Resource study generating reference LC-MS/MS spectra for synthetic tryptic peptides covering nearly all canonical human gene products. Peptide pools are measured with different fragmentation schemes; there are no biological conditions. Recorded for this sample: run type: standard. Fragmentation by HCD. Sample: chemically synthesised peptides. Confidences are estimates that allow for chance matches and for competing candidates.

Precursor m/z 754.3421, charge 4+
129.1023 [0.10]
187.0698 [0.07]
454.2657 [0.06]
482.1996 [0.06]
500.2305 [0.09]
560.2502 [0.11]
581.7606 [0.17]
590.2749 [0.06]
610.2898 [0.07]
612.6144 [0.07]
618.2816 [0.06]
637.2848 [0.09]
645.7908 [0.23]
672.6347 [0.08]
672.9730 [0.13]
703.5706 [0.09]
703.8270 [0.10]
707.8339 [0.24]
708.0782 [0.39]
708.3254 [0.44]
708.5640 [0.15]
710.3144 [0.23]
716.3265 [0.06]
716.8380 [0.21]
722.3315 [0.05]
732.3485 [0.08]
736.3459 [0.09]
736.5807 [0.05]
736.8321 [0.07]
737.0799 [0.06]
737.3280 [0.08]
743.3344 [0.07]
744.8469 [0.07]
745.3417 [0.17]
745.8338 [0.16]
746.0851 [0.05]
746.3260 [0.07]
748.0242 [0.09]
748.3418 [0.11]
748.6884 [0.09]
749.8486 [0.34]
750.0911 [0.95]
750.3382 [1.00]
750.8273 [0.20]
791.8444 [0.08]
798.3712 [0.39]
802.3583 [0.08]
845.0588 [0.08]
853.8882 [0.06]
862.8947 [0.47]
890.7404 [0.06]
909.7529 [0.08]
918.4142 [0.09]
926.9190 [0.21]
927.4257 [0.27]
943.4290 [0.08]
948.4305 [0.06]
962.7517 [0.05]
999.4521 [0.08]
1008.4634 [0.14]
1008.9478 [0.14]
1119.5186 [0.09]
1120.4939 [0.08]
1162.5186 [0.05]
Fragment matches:
560.2502	y8²⁺
716.8380	y11²⁺
798.3712	y12²⁺
862.8947	y13²⁺
926.9190	y14²⁺
618.2816	y14³⁺
1008.4634	y15²⁺
672.6347	y15³⁺
802.3583	y18³⁺
845.0588	y19³⁺
890.7404	y20³⁺
909.7529	y21³⁺
943.4290	y22³⁺
736.5807	y23⁴⁺
187.0698	b2
482.1996	b5
610.2898	b6
999.4521	b9
500.2305	b9²⁺
1162.5186	b10
581.7606	b10²⁺
645.7908	b11²⁺
710.3144	b12²⁺
791.8444	b13²⁺
948.4305	b16²⁺
129.1023	y1-H2O
707.8339	y11-H2O²⁺
708.3254	y11-NH3²⁺
853.8882	y13-H2O²⁺
918.4142	y14-NH3²⁺
637.2848	b11-NH3²⁺
750.0911	precursor-NH3⁴⁺
672.9730	y15³⁺+i
736.8321	y23⁴⁺+i
737.0799	y23⁴⁺+2i
737.3280	y23⁴⁺+3i
750.3382	precursor-NH3⁴⁺+i
927.4257	y14²⁺+i
Top candidate: ADTGHKPYEYQEYGQKPYKC(cam)TYC(cam)K
Est. probability: 90%
Calculated monoisotopic mass: 3013.3375 Da; Mass error: +0.6 ppm; Matched intensity: 70%; Residues whose order the peaks leave open: P7-E9, G14-K16, P17-K24